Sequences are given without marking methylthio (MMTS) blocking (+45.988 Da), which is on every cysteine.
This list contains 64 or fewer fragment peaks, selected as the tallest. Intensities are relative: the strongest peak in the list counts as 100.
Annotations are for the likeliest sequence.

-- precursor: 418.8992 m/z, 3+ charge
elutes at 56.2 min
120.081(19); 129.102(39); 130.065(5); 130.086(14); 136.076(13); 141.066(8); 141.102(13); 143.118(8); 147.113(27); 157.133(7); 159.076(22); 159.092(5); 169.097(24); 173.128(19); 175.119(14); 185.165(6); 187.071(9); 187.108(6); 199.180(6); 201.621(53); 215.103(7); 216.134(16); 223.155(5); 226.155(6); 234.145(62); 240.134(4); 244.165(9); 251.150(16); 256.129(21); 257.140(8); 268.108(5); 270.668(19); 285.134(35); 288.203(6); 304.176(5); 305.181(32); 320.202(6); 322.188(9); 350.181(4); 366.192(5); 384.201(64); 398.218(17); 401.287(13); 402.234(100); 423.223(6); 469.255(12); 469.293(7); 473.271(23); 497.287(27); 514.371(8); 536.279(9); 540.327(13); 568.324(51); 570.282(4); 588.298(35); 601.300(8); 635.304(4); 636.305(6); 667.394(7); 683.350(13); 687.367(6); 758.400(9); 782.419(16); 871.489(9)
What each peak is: 147.113 [y1] | 234.145 [y2] | 305.181 [y3] | 402.234 [y4] | 201.621 [y4^2+] | 473.271 [y5] | 588.298 [y6] | 687.367 [y7] | 758.400 [y8] | 871.489 [y9] | 384.201 [b3] | 497.287 [b4] | 568.324 [b5] | 667.394 [b6] | 782.419 [b7] | 129.102 [y1-H2O] | 130.086 [y1-NH3] | 216.134 [y2-H2O] | 570.282 [y6-H2O] | 366.192 [b3-H2O] | 469.293 [a4] | 540.327 [a5] | 141.066 [int(AS-H2O)] | 141.102 [int(AP-CO)] | 159.076 [int(AS)] | 169.097 [int(AP)] | 187.071 [int(DA)] | 187.108 [int(VD-CO)] | 215.103 [int(VD)] | 223.155 [int(HL-CO)] | 240.134 [int(APA)] | 251.150 [int(HL)] | 256.129 [int(PAS)] | 257.140 [int(FH-CO)] | 285.134 [int(FH)] | 322.188 [int(HLA)] | 398.218 [int(FHL)] | 469.255 [int(FHLA)] | 120.081 [F immonium]
Peptide call: VFHLAVDAPASK
ID confidence: 0.99
Mods: none
Chemical formula: C58H91N15O16
Calculated mass: 1253.6768 Da
Share of listed intensity explained: 80%
Backbone bonds with an ion: 9 of 11
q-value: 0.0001
Protein: Uncharacterized protein (AXG93_939s1200, A0A176VMQ4)
Position in protein: 300-311
Protein's organism: Marchantia polymorpha
Precursor neutral mass: 1253.676 Da

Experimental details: Species sampled: Marchantia polymorpha. Peptides were generated by digestion with trypsin. How were the spectra acquired? On Orbitrap Exploris 480, using HCD.